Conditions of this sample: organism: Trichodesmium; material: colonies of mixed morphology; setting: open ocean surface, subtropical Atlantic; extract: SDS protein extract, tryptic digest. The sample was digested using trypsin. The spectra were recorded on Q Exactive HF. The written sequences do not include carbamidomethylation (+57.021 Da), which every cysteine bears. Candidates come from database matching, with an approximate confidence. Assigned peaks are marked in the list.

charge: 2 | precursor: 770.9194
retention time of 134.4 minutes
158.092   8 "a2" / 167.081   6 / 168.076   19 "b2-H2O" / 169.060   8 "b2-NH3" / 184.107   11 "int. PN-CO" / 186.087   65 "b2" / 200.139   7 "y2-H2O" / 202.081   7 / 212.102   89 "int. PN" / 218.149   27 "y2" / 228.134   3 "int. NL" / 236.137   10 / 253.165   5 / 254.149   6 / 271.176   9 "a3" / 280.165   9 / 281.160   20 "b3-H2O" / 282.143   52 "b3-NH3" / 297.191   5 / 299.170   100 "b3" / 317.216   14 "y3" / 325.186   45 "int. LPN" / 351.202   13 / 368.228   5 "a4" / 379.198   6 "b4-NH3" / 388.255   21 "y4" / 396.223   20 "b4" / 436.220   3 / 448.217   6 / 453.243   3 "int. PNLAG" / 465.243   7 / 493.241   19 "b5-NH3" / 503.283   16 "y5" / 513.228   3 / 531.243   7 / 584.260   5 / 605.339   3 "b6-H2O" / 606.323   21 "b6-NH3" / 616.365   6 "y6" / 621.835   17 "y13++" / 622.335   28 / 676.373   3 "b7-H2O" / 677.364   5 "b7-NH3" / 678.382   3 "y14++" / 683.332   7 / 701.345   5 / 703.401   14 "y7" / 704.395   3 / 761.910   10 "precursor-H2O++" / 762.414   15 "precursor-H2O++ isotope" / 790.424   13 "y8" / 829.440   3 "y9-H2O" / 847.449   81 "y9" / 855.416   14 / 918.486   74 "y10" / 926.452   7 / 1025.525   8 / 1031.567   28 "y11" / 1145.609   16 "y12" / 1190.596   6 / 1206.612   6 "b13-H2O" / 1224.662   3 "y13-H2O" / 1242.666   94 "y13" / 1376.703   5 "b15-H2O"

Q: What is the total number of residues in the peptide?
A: It contains 16 residues.

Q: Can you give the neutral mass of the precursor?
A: By the relation M = (m/z − 1.00728) × 2, M is 1539.824 Da.

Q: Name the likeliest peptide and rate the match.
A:
  QGLPNLAGSSIDAVAK [99%]

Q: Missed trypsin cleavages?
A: Missed cleavages: none.